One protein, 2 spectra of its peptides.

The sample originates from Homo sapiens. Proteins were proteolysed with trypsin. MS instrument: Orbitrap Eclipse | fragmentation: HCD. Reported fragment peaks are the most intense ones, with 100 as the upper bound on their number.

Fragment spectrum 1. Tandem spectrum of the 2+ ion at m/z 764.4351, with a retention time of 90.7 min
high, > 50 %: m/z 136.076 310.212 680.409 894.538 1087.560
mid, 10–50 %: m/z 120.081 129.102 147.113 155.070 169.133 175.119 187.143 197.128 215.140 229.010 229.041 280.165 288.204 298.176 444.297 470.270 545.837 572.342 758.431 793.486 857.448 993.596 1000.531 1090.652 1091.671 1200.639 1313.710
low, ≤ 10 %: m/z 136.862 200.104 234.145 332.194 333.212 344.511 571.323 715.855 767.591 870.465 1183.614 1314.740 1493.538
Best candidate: LTLLSNQWQGVIR
Match confidence: confident, 99%
Peaks accounted for: 175.119 y1 | 288.204 y2 | 444.297 y4 | 572.342 y5 | 758.431 y6 | 1000.531 y8 | 1087.560 y9 | 1200.639 y10 | 1313.710 y11 | 215.140 b2 | 1183.614 y10-NH3 | 197.128 b2-H2O | 310.212 b3-H2O | 187.143 a2

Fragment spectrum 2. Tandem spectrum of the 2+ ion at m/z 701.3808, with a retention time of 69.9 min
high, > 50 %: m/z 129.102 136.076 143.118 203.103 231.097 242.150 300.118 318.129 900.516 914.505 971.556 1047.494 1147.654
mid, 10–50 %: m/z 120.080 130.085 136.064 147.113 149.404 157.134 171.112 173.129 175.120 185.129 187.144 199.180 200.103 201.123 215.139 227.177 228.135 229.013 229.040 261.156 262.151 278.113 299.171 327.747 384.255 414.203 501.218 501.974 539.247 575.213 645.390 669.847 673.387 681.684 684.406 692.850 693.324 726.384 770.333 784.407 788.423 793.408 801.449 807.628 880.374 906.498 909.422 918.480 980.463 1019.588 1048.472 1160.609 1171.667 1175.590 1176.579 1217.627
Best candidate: TESIAVQAENLVK
Match confidence: confident, 99%
Peaks accounted for: 147.113 y1 | 673.387 y6 | 801.449 y7 | 900.516 y8 | 971.556 y9 | 1171.667 y11 | 231.097 b2 | 318.129 b3 | 129.102 y1-H2O | 130.085 y1-NH3 | 300.118 b3-H2O | 203.103 a2 | 299.171 internal AVQ

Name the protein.
Nesprin-1 (SYNE1, Q8NF91).